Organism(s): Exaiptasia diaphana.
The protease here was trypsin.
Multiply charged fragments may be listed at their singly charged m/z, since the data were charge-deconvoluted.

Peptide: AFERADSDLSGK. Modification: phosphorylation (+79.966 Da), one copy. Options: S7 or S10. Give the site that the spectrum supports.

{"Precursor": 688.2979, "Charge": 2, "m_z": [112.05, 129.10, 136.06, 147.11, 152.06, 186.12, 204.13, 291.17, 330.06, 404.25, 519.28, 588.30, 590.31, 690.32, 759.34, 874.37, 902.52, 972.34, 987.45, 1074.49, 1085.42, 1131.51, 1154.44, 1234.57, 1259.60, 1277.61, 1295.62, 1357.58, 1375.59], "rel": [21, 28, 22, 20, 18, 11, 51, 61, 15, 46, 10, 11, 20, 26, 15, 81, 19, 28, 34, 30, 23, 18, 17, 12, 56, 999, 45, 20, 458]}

AFERADS(+79.97)DLSGK, with S7 as the site. y3 at 291.17, y4 at 404.25 and b8 at 972.34 will fit S7 but will not fit S10.

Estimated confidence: 0.99
Annotated peaks: 147.11 y1, 204.13 y2, 291.17 y3, 404.25 y4, 519.28 y5, 690.32 b6, 972.34 b8, 1085.42 b9, 129.10 y1-H2O, 186.12 y2-H2O, 588.30 y6-H3PO4, 759.34 b7-H3PO4, 874.37 b8-H3PO4, 987.45 b9-H3PO4, 1074.49 b10-H3PO4, 1154.44 b10-H2O, 1131.51 b11-H3PO4, 1375.59 prec